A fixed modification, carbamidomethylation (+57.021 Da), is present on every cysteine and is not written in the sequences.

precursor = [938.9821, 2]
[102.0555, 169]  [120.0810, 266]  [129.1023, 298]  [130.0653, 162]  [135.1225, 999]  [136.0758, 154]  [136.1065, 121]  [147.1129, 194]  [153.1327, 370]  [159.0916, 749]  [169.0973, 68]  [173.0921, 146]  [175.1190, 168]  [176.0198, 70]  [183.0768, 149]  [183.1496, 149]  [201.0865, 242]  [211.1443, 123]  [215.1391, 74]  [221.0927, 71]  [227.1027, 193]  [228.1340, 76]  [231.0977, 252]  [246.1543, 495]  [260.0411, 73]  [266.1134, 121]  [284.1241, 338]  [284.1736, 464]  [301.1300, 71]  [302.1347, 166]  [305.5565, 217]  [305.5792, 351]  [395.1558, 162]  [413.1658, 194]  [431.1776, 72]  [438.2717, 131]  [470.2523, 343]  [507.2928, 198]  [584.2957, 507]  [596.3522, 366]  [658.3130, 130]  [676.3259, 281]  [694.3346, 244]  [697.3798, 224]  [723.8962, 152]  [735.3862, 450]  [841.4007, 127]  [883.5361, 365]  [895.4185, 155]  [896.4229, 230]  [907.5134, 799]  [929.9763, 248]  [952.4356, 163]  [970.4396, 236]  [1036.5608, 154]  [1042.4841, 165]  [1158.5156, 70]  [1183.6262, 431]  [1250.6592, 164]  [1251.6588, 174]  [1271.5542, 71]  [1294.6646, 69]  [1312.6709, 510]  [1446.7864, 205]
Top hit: EATEK[Label:13C(6)]EFEPLLNWMK[Label:13C(6)]
Match confidence: high
Calculated monoisotopic mass: 1875.9479 Da
Intensity explained: 66%
Bond coverage: 12 of 14
Protein match: Endoplasmin (Hsp90b1, P08113)
Measured neutral mass: 1875.950 Da
Annotated peaks: 135.12 = y1-H2O, 907.51 = y7, 159.09 = Imm-W, 1312.67 = y10, 584.30 = y4, 284.17 = y2, 1183.63 = y9, 153.13 = y1, 470.25 = y3, 284.12 = b3-H2O, 676.33 = b6-H2O, 120.08 = Imm-F, 231.10 = int TE, 929.98 = precursor-H2O²⁺, 694.33 = b6, 201.09 = b2, 970.44 = b8, 697.38 = y5, 1446.79 = y11, 413.17 = b4-H2O, 227.10 = int EP, 102.06 = a1, 302.13 = b3, 952.44 = b8-H2O, 1036.56 = y8, 723.90 = y11²⁺, 183.15 = int PL-CO, 183.08 = b2-H2O, 173.09 = a2, 438.27 = int PLLN, 841.40 = b7, 211.14 = int PL, 136.11 = y1-NH3, 228.13 = int LN, 431.18 = b4, 301.13 = int NW, 1294.66 = y10-H2O

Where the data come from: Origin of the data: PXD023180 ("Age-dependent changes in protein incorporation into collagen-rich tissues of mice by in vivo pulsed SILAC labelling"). Biological source: Mus musculus. Cleavage enzyme: trypsin. Precursor fragmentation: HCD.